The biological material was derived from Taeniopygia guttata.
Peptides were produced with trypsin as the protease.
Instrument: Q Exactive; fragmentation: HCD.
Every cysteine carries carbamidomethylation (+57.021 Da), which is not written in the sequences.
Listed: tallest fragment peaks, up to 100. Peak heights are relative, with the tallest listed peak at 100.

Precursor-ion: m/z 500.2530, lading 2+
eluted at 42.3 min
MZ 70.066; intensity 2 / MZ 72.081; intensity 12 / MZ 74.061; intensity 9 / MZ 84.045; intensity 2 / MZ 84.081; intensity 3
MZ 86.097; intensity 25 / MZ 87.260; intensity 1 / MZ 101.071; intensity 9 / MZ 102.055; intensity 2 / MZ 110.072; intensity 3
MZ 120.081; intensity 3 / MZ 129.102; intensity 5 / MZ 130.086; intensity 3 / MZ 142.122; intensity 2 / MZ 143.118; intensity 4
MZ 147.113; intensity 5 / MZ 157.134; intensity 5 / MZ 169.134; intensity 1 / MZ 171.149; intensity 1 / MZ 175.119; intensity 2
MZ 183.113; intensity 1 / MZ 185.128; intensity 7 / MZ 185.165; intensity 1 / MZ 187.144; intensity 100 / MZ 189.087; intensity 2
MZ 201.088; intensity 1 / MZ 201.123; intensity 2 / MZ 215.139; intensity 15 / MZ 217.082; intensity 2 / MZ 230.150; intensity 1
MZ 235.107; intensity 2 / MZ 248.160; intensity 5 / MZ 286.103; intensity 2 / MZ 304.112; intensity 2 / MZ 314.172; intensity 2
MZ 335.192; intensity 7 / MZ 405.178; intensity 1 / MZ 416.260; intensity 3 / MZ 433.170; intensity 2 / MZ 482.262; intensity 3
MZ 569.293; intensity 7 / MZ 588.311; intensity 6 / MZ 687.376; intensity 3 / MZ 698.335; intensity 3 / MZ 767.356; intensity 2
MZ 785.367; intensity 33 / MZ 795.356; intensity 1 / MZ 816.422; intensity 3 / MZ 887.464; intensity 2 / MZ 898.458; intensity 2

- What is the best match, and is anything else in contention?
  TLSESFSTK
Estimated probability: 99%

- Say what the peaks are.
  y1+ (147.113); y2+ (248.160); y3+ (335.192); y4+ (482.262); y5+ (569.293); y6+ (698.335); y7+ (785.367); y8+ (898.458); b2+ (215.139); y1-H2O+ (129.102); y1-NH3+ (130.086); y2-H2O+ (230.150); y7-H2O+ (767.356); a1+ (74.061); a2+ (187.144); int(LS-H2O) (183.113); int(ST) (189.087); int(LS) (201.123); int(SE) (217.082); int(SF) (235.107); int(SES-H2O) (286.103); int(SES) (304.112); imm(E-H2O) (84.045); imm(K-NH3) (84.081); imm(L/I) (86.097); imm(E) (102.055); imm(F) (120.081)

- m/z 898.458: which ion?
  The identity of the m/z 898.458 peak is y8+: the last 8 residues (LSESFSTK), charge 1+.

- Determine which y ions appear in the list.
  y1, y2, y3, y4, y5, y6, y7 and y8.

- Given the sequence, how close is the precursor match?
  Theoretical m/z = 500.2533, thus error = -0.6 ppm.

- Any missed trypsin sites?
  No missed cleavages.